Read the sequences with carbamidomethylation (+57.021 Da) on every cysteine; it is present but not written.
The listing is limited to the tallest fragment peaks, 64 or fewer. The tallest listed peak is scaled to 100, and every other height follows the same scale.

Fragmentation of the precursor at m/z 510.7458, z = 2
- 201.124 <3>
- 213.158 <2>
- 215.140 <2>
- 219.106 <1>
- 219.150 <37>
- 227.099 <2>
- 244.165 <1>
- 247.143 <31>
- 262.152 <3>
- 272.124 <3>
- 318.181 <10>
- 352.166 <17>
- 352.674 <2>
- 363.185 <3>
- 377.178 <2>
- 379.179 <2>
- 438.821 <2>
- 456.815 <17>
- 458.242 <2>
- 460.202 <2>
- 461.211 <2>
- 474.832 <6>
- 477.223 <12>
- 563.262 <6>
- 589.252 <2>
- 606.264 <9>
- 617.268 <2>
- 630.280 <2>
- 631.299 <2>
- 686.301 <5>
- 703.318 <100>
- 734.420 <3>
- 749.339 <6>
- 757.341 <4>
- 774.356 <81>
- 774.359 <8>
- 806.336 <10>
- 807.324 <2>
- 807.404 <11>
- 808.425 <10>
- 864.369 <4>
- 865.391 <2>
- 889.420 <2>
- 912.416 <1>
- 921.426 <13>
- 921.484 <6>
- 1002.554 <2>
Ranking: {"VFAPENGMR": 0.90}
Modified residues: none
Mass error: -8.6 ppm
Matched intensity: 70%
Backbone bonds with an ion: 6 of 8
Observed mass: 1019.477 Da
Interpreted peaks: 703.318 [y6] | 774.356 [y7] | 219.150 [a2] | 247.143 [b2] | 352.166 [y6++] | 921.426 [y8] | 477.223 [y4] | 318.181 [b3] | 606.264 [y5] | 686.301 [y6-NH3] | 363.185 [y3] | 460.202 [y4-NH3] | 461.211 [y8++]

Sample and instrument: The sample was prepared from Oncorhynchus mykiss. Enzyme: trypsin. Mass spectrometer used: TripleTOF 5600.